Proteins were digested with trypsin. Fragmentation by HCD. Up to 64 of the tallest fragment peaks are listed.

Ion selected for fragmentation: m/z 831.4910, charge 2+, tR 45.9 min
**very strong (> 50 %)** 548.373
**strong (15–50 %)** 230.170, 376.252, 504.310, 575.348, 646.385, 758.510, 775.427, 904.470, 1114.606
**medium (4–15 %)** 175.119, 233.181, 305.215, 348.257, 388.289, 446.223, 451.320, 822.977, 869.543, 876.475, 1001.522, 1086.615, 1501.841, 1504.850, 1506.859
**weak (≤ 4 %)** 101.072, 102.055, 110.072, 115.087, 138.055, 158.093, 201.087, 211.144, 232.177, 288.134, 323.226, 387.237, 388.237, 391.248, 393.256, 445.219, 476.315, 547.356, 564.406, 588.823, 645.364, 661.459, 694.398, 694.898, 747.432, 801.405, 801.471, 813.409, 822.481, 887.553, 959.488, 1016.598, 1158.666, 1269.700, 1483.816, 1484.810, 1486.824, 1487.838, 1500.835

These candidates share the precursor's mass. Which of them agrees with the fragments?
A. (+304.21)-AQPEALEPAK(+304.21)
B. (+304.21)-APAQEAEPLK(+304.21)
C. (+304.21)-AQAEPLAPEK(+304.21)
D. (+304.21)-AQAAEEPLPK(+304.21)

D fits best. Count the b and y ions that match: 4 for A, 5 for B, 5 for C and 15 for D.

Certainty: very strong
Peak assignments:
- y2, 548.373
- b6, 904.470
- y4, 758.510
- b1, 376.252
- b5, 775.427
- b3, 575.348
- b2, 504.310
- b8, 1114.606
- b4, 646.385
- intact tag, 305.215
- precursor-17^2, 822.977
- b7, 1001.522
- y1, 451.320
- a1, 348.257
- a8, 1086.615
- y5-18, 869.543
- a6, 876.475
- precursor-18^2, 822.481
- y5, 887.553
- a3, 547.356
- y3, 661.459
- a5, 747.432
- y6, 1016.598
- immonium E, 102.055
- a2, 476.315
- y8, 1158.666
- internal AE, 201.087
- internal PL, 211.144
- immonium Q, 101.072
- y9-17, 1269.700